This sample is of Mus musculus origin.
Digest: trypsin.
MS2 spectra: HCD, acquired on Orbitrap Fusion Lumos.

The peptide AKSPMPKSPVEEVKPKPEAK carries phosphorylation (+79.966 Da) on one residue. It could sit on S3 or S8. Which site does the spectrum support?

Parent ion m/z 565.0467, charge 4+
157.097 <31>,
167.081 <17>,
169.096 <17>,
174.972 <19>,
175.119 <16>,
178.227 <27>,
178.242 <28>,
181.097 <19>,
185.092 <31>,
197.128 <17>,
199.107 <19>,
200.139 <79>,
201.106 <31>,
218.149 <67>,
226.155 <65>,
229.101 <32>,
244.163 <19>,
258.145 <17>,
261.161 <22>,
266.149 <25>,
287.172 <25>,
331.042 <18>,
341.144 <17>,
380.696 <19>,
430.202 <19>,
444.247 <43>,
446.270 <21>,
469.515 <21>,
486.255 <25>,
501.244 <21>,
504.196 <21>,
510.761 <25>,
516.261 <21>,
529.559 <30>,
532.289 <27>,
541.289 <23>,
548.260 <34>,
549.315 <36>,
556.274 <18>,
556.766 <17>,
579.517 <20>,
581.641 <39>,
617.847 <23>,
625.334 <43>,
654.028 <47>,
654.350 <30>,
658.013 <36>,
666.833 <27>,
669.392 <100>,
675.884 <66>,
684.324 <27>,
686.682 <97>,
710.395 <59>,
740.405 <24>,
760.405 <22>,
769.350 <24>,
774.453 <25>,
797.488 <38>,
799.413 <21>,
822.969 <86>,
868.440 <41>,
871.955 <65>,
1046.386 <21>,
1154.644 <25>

The site that agrees with b(3) at 287.172, y(15) 3+ at 581.641 and y(15) 2+ at 871.955 is S8 and not S3. The location is S8: AKSPMPKS[Phospho]PVEEVKPKPEAK.

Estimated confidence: 99%
Marked peaks: y(2) at 218.149, y(4) at 444.247, y(6) at 669.392, y(7) at 797.488, y(10) at 1154.644, y(12) 2+ at 675.884, y(15) 2+ at 871.955, y(15) 3+ at 581.641, y(18) 3+ at 686.682, b(2) at 200.139, b(3) at 287.172, b(7) at 740.405, y(13)-H3PO4 2+ at 710.395, y(15)-H3PO4 2+ at 822.969, int. SP-CO at 157.097, int. SP-H2O at 167.081, int. SP at 185.092, int. PV at 197.128, int. PM-CO at 201.106, int. PK at 226.155, int. PM at 229.101, int. EEVK at 486.255